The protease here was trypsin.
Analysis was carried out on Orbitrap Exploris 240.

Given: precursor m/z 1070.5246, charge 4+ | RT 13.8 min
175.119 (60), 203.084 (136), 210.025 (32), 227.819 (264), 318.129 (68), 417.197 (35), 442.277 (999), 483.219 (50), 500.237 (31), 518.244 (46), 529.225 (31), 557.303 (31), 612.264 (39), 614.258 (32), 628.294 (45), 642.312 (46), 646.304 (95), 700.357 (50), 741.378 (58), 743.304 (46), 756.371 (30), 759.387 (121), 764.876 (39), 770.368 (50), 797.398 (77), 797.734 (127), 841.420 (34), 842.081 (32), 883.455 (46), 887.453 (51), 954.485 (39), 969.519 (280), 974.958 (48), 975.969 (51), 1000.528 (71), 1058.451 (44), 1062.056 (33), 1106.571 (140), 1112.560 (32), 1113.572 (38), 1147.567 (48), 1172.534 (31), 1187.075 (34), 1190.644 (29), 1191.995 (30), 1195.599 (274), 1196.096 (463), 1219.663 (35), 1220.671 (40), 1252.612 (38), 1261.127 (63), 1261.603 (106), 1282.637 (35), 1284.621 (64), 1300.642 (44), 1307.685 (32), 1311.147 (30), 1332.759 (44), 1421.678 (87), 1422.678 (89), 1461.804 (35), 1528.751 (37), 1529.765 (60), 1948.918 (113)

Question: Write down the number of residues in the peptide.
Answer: Residue count: 40.

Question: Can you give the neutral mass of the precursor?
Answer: Multiplying (m/z − 1.00728) by 4 gives a neutral mass of 4278.069 Da.

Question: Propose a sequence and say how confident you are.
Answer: TTDVTGAIQLQDGVEMVMPGDNVEMSVELIHPIAMDPGLR
Estimated probability: 0.99

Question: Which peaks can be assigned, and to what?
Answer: 175.119 is y1, 203.084 is int AM, 318.129 is b3, 417.197 is b4, 442.277 is y4, 483.219 is int PGDNV, 500.237 is b5-H2O, 518.244 is b5, 557.303 is y5, 612.264 is int PGDNVE, 628.294 is b7-H2O, 646.304 is b7, 741.378 is b8-H2O, 759.387 is b8, 797.398 is y22³⁺, 797.734 is y22³⁺+i, 887.453 is b9, 954.485 is y17²⁺, 969.519 is y9, 1000.528 is b10, 1106.571 is y10, 1187.075 is y22-NH3²⁺, 1195.599 is y22²⁺, 1196.096 is y22²⁺+i, 1219.663 is y11, 1220.671 is y11+i, 1252.612 is y23-NH3²⁺, 1261.127 is y23²⁺, 1282.637 is b13-H2O, 1300.642 is b13, 1332.759 is y12, 1461.804 is y13, 1528.751 is b15, 1529.765 is b15+i

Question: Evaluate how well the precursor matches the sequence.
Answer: Error in ppm: +0.3 (calculated m/z 1070.5243).

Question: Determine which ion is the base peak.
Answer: The signal at m/z 442.277 is annotated y4: the last 4 residues (PGLR), charge 1+.

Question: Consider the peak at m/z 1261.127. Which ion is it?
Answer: m/z 1261.127, ion y23²⁺, the last 23 residues (MPGDNVEMSVELIHPIAMDPGLR), charge 2+.

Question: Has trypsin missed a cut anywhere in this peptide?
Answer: None.